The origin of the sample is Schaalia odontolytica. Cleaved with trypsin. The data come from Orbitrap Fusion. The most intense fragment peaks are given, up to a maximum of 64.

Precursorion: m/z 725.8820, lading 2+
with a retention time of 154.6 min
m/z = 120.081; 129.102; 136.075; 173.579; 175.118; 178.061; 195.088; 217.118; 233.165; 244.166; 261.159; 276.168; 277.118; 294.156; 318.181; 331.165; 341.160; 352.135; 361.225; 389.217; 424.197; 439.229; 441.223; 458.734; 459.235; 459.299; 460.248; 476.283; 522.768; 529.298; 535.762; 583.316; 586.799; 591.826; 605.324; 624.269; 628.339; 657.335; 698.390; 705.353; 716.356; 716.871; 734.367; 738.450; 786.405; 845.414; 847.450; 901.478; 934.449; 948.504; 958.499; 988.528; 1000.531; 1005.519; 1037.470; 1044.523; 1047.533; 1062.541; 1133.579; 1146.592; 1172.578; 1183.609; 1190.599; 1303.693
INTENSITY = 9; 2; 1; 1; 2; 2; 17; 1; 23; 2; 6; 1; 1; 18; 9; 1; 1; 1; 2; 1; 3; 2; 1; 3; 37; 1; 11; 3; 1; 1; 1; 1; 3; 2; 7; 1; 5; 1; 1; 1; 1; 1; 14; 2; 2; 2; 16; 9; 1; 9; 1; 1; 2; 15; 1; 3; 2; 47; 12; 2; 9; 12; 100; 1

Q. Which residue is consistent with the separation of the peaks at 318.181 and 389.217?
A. The peaks are 71.036 apart, matching alanine (A) with residue mass 71.037.

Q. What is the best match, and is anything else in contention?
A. FIGAGGTLEETVTR (prob. 0.99)

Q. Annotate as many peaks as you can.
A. {"y12": 1190.599, "y10": 1062.541, "a2": 233.165, "y7": 847.450, "y9": 1005.519, "y6": 734.367, "y11": 1133.579, "y8": 948.504, "b3": 318.181, "y12-H2O": 1172.578, "imm. F": 120.081, "y5": 605.324, "b2": 261.159, "y4": 476.283, "y10-H2O": 1044.523, "y12-H2O^2": 586.799, "y1": 175.118, "a4": 361.225, "y10-H2O^2": 522.768, "y6-H2O": 716.356, "y2": 276.168, "precursor-H2O^2": 716.871, "y13": 1303.693, "b4": 389.217}